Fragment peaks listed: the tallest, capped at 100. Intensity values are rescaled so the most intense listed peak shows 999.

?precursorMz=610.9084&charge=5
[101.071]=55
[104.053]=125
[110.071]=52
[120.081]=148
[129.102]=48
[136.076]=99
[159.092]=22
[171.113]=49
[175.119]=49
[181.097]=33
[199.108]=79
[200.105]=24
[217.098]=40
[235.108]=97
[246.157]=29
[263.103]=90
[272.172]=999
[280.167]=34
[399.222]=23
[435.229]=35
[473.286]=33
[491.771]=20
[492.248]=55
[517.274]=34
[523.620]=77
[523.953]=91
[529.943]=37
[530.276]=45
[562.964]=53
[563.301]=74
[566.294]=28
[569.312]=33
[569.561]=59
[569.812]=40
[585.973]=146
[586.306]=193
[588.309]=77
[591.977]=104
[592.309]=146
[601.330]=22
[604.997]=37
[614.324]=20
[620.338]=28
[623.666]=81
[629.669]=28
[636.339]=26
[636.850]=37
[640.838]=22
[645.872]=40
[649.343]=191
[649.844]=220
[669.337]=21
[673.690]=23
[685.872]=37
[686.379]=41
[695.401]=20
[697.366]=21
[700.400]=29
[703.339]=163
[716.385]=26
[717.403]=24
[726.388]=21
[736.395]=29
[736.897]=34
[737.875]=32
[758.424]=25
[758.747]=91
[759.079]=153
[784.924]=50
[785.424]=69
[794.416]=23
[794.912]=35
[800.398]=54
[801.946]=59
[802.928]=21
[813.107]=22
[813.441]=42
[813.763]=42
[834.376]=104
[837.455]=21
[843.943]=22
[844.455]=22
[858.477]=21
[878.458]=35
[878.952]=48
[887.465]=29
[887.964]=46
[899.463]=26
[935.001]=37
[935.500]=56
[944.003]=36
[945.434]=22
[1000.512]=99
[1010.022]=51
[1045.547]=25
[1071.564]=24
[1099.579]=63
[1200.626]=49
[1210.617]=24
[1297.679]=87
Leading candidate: GVKGNRENWPGAAHLVSIMAQMDDNIAR
Confidence in the match: good
PTMs: none
Formula: C129H208N42O40S2
Calculated monoisotopic mass: 3049.4974 Da
Error: +2.7 ppm
Explained intensity: 29%
Bonds covered: 12 of 27
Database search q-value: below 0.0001
Observed mass: 3049.506 Da
Stretches of unproven order: G1-A13, M19-Q21, N25-I26
Peak identities: 175.119 y1, 246.157 y2, 473.286 y4, 588.309 y5, 703.339 y6, 834.376 y7, 669.337 b13++, 737.875 b14++, 492.248 b14+++, 794.416 b15++, 529.943 b15+++, 843.943 b16++, 562.964 b16+++, 887.465 b17++, 591.977 b17+++, 944.003 b18++, 629.669 b18+++, 878.458 b17-H2O++, 878.952 b17-NH3++, 935.001 b18-H2O++, 935.500 b18-NH3++, 1000.512 b19-H2O++, 129.102 a2, 200.105 int(GAA), 101.071 Q immonium, 104.053 M immonium, 110.071 H immonium, 159.092 W immonium, 530.276 b15+++ isotope, 563.301 b16+++ isotope, 592.309 b17+++ isotope, 794.912 b15++ isotope, 887.964 b17++ isotope

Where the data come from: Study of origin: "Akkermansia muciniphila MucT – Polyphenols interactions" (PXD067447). The sample originates from Akkermansia muciniphila ATCC BAA-835. Conditions of this sample: strain: MucT (ATCC BAA-835); material: cells; medium: basal medium; treatment: vehicle control; time: 12 h. Protease used: trypsin. The measurements used Orbitrap Exploris 480 as the mass spectrometer and HCD for fragmentation.